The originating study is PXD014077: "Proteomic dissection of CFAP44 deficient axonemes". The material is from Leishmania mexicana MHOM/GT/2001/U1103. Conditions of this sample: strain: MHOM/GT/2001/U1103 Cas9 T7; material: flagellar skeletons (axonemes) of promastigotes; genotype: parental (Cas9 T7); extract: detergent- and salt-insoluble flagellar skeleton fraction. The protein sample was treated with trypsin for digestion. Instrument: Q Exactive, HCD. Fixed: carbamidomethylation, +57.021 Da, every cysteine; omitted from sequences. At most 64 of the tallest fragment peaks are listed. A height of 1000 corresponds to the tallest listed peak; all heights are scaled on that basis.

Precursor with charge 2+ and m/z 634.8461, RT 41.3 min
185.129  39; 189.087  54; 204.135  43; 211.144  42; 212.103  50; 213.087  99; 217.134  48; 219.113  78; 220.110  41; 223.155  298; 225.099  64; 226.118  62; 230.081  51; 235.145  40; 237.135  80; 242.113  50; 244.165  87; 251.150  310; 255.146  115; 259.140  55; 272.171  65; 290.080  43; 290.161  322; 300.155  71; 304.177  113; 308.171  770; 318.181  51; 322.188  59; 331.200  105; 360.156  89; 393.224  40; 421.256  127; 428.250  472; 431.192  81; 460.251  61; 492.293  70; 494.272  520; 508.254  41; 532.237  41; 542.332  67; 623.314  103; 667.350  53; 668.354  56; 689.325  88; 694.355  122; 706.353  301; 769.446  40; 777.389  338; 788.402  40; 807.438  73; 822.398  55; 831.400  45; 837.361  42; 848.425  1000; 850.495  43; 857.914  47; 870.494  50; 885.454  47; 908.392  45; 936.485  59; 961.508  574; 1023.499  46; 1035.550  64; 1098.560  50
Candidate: AVHLAAPDFATR (confidence 90%)
Modified residues: none
Calculated mass: 1267.6673 Da
Precursor error: +8.1 ppm
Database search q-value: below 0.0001
Protein match: AAA+ ATPase domain-containing protein (LMXM_13_1520, E9APH6)
Residues: 813-824
Organism: Leishmania mexicana
Order not shown by the fragments: A1-V2, P7-D8, F9-R12
Peaks accounted for:
185.129  39 "int(LA)"; 189.087  54 "unknown"; 204.135  43 "unknown"; 211.144  42 "unknown"; 212.103  50 "unknown"; 213.087  99 "int(PD)"; 217.134  48 "unknown"; 219.113  78 "int(FA)"; 220.110  41 "unknown"; 223.155  298 "int(HL-CO)"; 225.099  64 "unknown"; 226.118  62 "unknown"; 230.081  51 "unknown"; 235.145  40 "unknown"; 237.135  80 "int(VH)"; 242.113  50 "unknown"; 244.165  87 "unknown"; 251.150  310 "int(HL)"; 255.146  115 "unknown"; 259.140  55 "y2-NH3"; 272.171  65 "unknown"; 290.080  43 "unknown"; 290.161  322 "b3-H2O"; 300.155  71 "unknown"; 304.177  113 "unknown"; 308.171  770 "b3"; 318.181  51 "unknown"; 322.188  59 "int(HLA)"; 331.200  105 "unknown"; 360.156  89 "int(PDF)"; 393.224  40 "int(HLAA)"; 421.256  127 "b4"; 428.250  472 "unknown"; 431.192  81 "int(APDF)"; 460.251  61 "unknown"; 492.293  70 "b5"; 494.272  520 "y4"; 508.254  41 "unknown"; 532.237  41 "int(PDFAT)"; 542.332  67 "unknown"; 623.314  103 "unknown"; 667.350  53 "unknown"; 668.354  56 "unknown"; 689.325  88 "y6-NH3"; 694.355  122 "unknown"; 706.353  301 "y6"; 769.446  40 "unknown"; 777.389  338 "y7"; 788.402  40 "unknown"; 807.438  73 "unknown"; 822.398  55 "unknown"; 831.400  45 "y8-NH3"; 837.361  42 "unknown"; 848.425  1000 "y8"; 850.495  43 "unknown"; 857.914  47 "unknown"; 870.494  50 "unknown"; 885.454  47 "unknown"; 908.392  45 "unknown"; 936.485  59 "unknown"; 961.508  574 "y9"; 1023.499  46 "unknown"; 1035.550  64 "unknown"; 1098.560  50 "y10"